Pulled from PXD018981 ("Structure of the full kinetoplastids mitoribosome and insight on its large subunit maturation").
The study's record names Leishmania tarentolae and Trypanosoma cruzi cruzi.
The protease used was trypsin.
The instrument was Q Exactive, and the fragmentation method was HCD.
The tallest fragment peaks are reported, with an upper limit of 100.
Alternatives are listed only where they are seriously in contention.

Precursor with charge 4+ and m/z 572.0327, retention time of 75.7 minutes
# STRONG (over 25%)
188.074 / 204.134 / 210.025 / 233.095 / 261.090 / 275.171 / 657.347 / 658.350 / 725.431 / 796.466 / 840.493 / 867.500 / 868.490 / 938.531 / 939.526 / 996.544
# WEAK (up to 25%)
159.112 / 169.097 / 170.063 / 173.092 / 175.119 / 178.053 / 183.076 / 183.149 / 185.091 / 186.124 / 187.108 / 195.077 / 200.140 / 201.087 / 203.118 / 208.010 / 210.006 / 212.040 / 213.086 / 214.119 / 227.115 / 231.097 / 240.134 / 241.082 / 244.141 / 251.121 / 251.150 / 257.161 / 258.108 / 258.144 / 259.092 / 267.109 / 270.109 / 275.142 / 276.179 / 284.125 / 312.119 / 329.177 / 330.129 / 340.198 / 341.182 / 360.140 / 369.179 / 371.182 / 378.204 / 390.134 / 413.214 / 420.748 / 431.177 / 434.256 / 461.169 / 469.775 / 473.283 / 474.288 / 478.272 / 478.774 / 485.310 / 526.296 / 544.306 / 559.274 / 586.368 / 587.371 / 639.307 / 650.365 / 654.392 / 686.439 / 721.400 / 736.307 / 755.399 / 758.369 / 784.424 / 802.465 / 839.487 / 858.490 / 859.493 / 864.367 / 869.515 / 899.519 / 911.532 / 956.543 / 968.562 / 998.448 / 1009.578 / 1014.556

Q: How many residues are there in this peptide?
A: It contains 21 residues.

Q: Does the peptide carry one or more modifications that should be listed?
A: No.

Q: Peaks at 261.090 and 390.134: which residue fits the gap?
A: The gap equals 129.044 and corresponds to glutamate (E), which has a residue mass of 129.043.

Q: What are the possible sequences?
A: MEEAEQKATEEAAAAAKLHEK
Estimated probability: 99%

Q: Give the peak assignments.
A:
AAA internal 214.12
a(2) 233.10
y(2)-H2O 258.14
b(2) 261.09
EEA-H2O internal 312.12
EEA internal 330.13
TEE internal 360.14
b(3) 390.13
y(3) 413.21
ATEE internal 431.18
y(8)^2 434.26
b(4) 461.17
y(9)^2 469.78
y(4) 526.30
y(5) 654.39
y(6) 725.43
y(15)^2 784.42
y(7) 796.47
y(8) 867.50
y(9) 938.53
y(10) 1009.58

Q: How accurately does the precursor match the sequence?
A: Using the theoretical m/z of 572.0324, one obtains an error of +0.5 ppm.

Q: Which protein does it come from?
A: Translation initiation factor IF-2, chloroplastic (LtaPh_2211900, A0A640KHR1, Leishmania tarentolae), residues 818 to 838.

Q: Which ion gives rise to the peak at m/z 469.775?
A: The annotation at m/z 469.775 is y(9)^2, which stands for the last 9 residues (AAAAKLHEK), charge 2+.